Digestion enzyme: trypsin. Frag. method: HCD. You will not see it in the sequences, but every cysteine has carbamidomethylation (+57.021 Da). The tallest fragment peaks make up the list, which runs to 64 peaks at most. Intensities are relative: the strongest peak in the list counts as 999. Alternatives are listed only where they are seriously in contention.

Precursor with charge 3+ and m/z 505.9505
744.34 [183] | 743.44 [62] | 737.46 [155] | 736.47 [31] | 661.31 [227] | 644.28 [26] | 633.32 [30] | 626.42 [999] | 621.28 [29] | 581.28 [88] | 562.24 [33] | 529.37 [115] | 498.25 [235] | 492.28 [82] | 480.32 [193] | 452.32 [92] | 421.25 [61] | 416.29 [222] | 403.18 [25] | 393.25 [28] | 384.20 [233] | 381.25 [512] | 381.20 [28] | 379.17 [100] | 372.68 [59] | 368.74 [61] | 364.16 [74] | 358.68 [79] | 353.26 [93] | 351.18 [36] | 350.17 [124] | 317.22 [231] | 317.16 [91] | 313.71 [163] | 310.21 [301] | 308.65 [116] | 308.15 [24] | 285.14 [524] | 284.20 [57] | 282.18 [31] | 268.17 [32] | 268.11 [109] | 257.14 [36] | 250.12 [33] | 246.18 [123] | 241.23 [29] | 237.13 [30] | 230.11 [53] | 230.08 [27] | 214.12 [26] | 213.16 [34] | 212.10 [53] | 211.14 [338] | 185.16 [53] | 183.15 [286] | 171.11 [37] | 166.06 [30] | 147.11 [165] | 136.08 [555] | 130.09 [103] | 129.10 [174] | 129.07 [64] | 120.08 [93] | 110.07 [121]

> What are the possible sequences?
FHVNYTQPLVAVK
Match confidence: 99%
Competing matches: -

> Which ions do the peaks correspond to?
626.42: y6 | 136.08: imm(Y) | 285.14: b2 | 381.25: internal PLVA | 211.14: internal PL | 310.21: internal PLV | 183.15: internal PL-CO | 498.25: b4 | 384.20: b3 | 317.22: y3 | 661.31: b5 | 416.29: y4 | 480.32: internal PLVAV | 744.34: b6-H2O | 129.10: y1-H2O | 147.11: y1 | 313.71: y6++ | 737.46: y7-NH3 | 246.18: y2 | 110.07: imm(H) | 529.37: y5 | 130.09: y1-NH3 | 120.08: imm(F) | 372.68: b6-H2O++ | 284.20: internal LVA | 212.10: internal TQ-H2O | 185.16: internal LV-CO | 230.11: internal TQ | 171.11: internal VA | 351.18: internal HVN | 257.14: a2 | 213.16: internal LV | 633.32: a5 | 237.13: internal HV | 214.12: internal VN | 644.28: b5-NH3

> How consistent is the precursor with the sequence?
Calculated m/z 505.9488 implies an error of +3.4 ppm.